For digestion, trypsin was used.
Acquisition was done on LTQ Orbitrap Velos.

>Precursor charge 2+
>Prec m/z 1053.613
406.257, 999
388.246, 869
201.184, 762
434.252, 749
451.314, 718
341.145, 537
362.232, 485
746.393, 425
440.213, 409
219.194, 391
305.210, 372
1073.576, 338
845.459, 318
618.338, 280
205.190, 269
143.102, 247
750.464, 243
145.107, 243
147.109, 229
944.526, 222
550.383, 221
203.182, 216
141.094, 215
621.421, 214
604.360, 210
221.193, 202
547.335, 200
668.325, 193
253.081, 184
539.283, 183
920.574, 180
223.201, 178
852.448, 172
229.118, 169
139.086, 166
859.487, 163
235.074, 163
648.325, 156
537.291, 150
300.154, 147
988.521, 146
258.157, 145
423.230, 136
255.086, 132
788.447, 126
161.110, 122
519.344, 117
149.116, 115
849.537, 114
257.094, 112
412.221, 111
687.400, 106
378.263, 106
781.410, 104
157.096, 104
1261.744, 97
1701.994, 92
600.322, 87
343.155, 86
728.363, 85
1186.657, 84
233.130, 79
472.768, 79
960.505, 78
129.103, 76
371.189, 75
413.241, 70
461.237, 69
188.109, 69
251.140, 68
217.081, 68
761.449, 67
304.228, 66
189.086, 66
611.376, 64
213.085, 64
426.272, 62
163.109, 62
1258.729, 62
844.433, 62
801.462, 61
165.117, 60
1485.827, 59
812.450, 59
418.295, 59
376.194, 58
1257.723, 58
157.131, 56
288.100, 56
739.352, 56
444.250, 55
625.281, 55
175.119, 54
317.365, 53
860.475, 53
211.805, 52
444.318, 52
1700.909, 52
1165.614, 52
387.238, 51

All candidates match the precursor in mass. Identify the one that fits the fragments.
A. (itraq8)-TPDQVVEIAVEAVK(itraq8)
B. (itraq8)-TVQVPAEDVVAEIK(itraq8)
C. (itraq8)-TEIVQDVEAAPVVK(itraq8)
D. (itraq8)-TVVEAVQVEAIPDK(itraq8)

Answer: A
The b and y ions that match come to 16 for A, 3 for B, 3 for C and 4 for D.

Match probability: 99%
Fragment assignments: 300.154 [int. AVE]; 305.210 [whole tag]; 341.145 [int. PDQ]; 371.189 [int. AVEA]; 378.263 [a1]; 406.257 [b1]; 413.241 [int. VEIA]; 440.213 [int. PDQV]; 451.314 [y1]; 539.283 [int. PDQVV]; 550.383 [y2]; 600.322 [b3-H2O]; 618.338 [b3]; 621.421 [y3]; 668.325 [int. PDQVVE]; 746.393 [b4]; 750.464 [y4]; 845.459 [b5]; 849.537 [y5]; 920.574 [y6]; 944.526 [b6]; 1073.576 [b7]; 1186.657 [b8]; 1257.723 [b9]; 1258.729 [b9 isotope]; 1261.744 [y9]; 1485.827 [b11]